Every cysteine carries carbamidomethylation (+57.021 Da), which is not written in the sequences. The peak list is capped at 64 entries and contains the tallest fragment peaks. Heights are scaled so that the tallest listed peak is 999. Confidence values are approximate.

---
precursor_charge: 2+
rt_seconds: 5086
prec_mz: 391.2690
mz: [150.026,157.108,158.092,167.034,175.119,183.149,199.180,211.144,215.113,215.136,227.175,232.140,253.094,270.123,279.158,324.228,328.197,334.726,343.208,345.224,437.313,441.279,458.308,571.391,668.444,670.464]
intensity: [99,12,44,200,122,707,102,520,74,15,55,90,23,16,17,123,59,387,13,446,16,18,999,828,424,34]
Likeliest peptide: IPLIIGR
Certainty: 0.98
Alternatives: none in contention
Mass error: +1.6 ppm | Precursor neutral mass: 780.523 Da | Residues whose order the peaks leave open: none
Matched peaks: 175.119 (y1), 232.140 (y2), 345.224 (y3), 458.308 (y4), 571.391 (y5), 668.444 (y6), 334.726 (y6++), 211.144 (b2), 324.228 (b3), 437.313 (b4), 157.108 (y1-H2O), 158.092 (y1-NH3), 215.113 (y2-NH3), 328.197 (y3-NH3), 441.279 (y4-NH3), 183.149 (a2), 199.180 (LI-CO internal), 227.175 (LI internal)

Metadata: Digestion protease: trypsin. For these measurements the instrument was Q Exactive.